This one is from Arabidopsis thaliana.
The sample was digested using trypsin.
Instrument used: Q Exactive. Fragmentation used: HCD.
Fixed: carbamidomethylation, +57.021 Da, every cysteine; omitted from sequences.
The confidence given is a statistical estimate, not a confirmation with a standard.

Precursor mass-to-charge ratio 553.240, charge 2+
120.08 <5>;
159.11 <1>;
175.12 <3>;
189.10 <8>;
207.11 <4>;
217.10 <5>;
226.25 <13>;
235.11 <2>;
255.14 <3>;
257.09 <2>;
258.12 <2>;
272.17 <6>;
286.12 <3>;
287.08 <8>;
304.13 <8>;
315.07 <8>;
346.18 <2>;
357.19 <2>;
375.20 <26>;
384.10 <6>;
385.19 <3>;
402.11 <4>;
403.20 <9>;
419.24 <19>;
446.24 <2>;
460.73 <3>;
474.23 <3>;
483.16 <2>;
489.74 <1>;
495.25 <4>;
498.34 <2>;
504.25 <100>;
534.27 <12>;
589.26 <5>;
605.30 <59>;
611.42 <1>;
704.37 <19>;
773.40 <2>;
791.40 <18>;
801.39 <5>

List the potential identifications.
S[Phospho]FSVADFPR
Chance of being right: 0.99

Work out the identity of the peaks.
  504.25 p-H3PO4^2
  605.30 y5
  419.24 y3
  704.37 y6
  791.40 y7
  534.27 y4
  403.20 b4-H3PO4
  315.07 b2
  304.13 b3-H3PO4
  287.08 a2
  272.17 y2
  384.10 b3-H2O
  120.08 imm. F
  217.10 b2-H3PO4
  589.26 b6-H3PO4
  207.11 FS-CO internal
  402.11 b3
  175.12 y1
  474.23 b5-H3PO4
  255.14 y2-NH3
  460.73 y8-H2O^2
  773.40 y7-H2O
  483.16 b4-H2O
  235.11 FS internal

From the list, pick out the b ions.
b2 and b3.

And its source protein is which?
Protein OXIDATIVE STRESS 3 LIKE 1 (O3L1, Q9C593), residues 242 to 250.

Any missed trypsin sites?
None.